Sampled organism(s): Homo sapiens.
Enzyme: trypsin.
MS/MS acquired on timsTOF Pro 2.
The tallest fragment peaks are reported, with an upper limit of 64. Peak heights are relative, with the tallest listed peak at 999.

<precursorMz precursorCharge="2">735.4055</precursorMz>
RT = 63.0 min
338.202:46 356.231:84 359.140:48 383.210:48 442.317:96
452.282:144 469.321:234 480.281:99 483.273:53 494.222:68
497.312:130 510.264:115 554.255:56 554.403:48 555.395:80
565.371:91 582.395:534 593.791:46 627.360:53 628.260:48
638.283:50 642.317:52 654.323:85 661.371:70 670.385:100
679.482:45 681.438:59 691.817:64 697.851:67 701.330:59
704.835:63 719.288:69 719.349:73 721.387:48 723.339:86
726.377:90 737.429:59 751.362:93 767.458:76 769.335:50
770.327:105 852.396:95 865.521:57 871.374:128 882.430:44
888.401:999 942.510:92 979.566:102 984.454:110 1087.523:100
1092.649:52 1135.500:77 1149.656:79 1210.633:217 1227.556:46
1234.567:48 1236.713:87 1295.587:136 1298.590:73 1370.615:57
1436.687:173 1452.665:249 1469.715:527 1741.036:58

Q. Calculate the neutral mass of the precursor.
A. Result 1468.796 Da; calc: (m/z − 1.00728) × 2.

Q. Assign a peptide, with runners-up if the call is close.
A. IKNLIPEGNIGSNT, 0.99

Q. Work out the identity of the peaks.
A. 888.401 = y9; 356.231 = b3; 469.321 = b4; 582.395 = b5; 865.521 = b8; 979.566 = b9; 1092.649 = b10; 1149.656 = b11; 1236.713 = b12; 871.374 = y9-NH3; 984.454 = y10-NH3; 1210.633 = y12-H2O; 452.282 = b4-NH3; 565.371 = b5-NH3; 554.403 = a5

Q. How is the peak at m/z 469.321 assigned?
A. The ion b4 gives the peak at m/z 469.321; it corresponds to the first 4 residues (IKNL), charge 1+.